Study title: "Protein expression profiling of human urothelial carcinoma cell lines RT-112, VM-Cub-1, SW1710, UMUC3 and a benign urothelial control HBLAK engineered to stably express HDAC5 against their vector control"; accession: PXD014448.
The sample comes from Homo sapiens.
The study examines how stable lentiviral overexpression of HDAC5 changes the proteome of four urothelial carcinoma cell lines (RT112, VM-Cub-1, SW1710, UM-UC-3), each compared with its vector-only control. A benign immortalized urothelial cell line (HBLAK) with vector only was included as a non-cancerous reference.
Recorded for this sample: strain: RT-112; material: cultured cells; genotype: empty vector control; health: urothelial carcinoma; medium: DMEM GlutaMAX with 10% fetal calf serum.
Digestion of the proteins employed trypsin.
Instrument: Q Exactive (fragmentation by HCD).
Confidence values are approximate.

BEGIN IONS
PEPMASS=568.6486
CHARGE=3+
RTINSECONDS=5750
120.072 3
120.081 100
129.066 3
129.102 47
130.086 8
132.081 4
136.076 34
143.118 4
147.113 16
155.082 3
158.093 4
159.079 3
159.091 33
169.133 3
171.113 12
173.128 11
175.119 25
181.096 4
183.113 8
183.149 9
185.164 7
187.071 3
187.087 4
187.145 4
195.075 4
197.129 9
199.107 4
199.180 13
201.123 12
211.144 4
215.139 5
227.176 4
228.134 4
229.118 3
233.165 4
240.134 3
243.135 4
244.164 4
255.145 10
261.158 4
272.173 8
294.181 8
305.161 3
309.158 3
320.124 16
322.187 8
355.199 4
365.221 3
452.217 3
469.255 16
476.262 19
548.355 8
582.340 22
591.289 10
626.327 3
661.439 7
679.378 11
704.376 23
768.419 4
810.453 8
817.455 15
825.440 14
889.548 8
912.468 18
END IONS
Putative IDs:
* NPKEPLISGWLFFR | firm, 99%
Modifications: none | Elemental formula: C83H122N20O19 | Error: +2.6 ppm | Backbone bonds with an ion: 8 of 13 | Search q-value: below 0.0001 | Order not fixed by the main ion series: N1-L6
Assigned peaks:
175.119 → y1 +R
322.187 → y2 +F
469.255 → y3 +F
582.340 → y4 +L
768.419 → y5 +W
825.440 → y6 +G
912.468 → y7 +S
679.378 → b6
158.093 → y1-NH3
305.161 → y2-NH3
195.075 → b2-NH3
452.217 → b4-NH3
355.199 → PKE internal
120.081 → immonium F
159.091 → immonium W